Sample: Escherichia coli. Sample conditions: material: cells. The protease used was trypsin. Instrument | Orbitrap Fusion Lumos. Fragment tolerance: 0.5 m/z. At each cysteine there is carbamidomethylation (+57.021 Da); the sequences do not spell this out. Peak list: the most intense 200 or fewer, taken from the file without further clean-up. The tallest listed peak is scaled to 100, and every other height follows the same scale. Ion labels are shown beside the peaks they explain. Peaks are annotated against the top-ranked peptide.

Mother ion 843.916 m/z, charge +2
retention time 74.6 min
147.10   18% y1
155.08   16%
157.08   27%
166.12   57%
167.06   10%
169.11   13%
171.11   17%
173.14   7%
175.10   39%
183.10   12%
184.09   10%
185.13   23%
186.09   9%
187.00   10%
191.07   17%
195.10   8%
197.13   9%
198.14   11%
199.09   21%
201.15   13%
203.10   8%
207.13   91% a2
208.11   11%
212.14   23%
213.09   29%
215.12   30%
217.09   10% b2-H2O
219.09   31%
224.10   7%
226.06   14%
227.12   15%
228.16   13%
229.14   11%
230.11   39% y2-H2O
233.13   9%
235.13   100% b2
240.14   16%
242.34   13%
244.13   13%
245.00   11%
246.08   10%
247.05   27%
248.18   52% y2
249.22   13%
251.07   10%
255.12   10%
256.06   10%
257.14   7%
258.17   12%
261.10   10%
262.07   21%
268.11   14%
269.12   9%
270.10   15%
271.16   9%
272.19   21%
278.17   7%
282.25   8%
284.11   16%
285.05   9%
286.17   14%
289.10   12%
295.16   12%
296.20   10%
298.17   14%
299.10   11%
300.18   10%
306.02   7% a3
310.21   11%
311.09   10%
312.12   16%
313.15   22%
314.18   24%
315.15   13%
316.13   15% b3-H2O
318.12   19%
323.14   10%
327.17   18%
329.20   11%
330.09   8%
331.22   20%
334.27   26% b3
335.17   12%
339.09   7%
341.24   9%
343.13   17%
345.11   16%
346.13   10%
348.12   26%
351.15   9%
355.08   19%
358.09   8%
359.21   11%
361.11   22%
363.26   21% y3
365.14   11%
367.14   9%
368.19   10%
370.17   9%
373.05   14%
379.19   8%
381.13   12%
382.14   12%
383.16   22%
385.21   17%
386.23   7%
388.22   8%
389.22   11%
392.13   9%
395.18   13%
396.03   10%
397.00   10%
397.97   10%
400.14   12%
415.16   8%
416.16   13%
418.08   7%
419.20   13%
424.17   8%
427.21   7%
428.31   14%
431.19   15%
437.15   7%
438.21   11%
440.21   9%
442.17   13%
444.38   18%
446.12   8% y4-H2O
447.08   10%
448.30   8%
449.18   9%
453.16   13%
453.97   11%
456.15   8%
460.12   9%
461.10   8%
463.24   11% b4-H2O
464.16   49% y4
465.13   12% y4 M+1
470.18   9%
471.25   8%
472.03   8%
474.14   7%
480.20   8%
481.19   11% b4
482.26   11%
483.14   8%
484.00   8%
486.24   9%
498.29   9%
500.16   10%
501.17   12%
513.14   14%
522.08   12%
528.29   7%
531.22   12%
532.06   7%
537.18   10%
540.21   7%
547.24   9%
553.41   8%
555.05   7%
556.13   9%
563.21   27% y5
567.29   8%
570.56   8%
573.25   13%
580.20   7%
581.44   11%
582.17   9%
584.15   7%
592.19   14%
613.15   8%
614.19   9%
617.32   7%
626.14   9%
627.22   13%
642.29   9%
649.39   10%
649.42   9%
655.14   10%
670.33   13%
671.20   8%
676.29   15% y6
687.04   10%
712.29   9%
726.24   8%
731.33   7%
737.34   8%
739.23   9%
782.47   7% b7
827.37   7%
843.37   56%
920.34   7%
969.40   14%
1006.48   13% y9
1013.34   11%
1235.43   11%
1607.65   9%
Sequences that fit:
- AYVM(+15.99)AETTQLVTDTK - 99%
Modifications: oxidation on M4
Theoretical neutral mass: 1685.8182 Da
Taxon: Escherichia coli
Measured neutral mass: 1685.817 Da